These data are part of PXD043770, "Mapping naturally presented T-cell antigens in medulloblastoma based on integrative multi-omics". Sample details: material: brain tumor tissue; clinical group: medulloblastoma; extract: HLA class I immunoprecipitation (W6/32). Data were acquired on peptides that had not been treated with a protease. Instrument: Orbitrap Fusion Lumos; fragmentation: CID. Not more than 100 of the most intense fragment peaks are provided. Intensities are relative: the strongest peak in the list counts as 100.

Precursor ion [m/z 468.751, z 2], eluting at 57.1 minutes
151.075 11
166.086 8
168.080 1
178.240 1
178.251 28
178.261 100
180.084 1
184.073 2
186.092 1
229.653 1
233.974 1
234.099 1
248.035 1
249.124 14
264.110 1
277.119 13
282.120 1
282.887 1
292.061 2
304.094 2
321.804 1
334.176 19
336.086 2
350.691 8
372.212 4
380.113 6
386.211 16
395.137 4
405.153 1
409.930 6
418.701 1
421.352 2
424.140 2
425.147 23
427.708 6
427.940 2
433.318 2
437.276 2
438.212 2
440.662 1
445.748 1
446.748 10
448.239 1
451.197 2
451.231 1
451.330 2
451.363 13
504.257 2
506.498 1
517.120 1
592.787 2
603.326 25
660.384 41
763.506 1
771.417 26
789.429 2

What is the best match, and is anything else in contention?
FEARVPAF
Certainty: 99%

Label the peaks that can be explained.
y1 = 166.086, y3 = 334.176, y6 = 660.384, y7 = 789.429, b2 = 277.119, b4 = 504.257, b5 = 603.326, b6++ = 350.691, b7 = 771.417, b7++ = 386.211, a2 = 249.124

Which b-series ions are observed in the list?
b2, b4, b5, b6 and b7.

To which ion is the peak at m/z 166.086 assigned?
The identity of the m/z 166.086 peak is y1: the last residue (F), charge 1+.

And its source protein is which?
Arf-GAP with dual PH domain-containing protein 2 (ADAP2, Q9NPF8), residues 89 to 96.

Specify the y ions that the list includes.
y1, y3, y6 and y7.